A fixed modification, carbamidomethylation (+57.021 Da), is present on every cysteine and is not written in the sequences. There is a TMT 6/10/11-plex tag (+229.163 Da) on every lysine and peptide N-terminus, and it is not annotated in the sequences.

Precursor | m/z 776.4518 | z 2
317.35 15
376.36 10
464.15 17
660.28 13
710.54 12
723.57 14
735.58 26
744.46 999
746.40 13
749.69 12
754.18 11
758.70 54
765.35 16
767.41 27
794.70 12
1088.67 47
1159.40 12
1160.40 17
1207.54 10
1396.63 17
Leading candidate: no reliable match
Neutral mass: 1550.889 Da

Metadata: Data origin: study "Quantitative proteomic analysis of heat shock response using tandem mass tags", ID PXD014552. In terms of species, the sample is from Saccharomyces cerevisiae. Recorded for this sample: run type: fraction series; method: TMT 2-plex, multinotch SPS-MS3, Orbitrap Fusion; fraction: super-fraction 7. Fragment tolerance: 0.5 m/z.